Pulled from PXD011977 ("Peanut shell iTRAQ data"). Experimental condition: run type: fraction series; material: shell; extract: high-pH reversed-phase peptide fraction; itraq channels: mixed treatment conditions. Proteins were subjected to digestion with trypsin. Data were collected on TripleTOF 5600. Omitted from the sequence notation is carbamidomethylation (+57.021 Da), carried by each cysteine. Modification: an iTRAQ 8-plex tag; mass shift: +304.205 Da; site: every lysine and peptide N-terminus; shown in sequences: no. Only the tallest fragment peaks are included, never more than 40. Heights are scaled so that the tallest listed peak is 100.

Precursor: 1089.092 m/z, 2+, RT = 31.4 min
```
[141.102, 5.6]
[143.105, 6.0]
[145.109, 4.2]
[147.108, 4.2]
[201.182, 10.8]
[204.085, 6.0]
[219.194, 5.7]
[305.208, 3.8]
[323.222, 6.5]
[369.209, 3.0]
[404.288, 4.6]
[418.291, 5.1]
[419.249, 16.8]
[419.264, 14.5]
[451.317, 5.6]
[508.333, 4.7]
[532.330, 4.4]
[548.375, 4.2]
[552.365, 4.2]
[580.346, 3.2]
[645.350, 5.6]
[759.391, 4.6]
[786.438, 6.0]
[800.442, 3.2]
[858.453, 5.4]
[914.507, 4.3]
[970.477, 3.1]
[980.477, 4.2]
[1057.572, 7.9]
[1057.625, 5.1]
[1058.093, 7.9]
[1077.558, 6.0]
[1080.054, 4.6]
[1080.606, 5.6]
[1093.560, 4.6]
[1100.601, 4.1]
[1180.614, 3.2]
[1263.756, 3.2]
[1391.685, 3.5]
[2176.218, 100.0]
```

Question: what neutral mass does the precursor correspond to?
Neutral mass: 2176.169 Da; formula: (m/z − 1.00728) × 2.

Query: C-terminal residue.
Lysine (K).

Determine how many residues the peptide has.
13 residues in total.

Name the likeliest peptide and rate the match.
NPENVELYQFMGK
Probability: 99%
Runners-up: none found

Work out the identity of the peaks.
305.208 is whole tag | 419.249 is b1 | 451.317 is y1 | 508.333 is y2 | 645.350 is b3 | 759.391 is b4 | 786.438 is y4 | 858.453 is b5 | 914.507 is y5 | 970.477 is b6-NH3 | 1077.558 is y6 | 1080.054 is p-H2O(2+) | 1100.601 is b7 | 1391.685 is b9

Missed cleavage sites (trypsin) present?
None.

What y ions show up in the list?
y1, y2, y4, y5 and y6.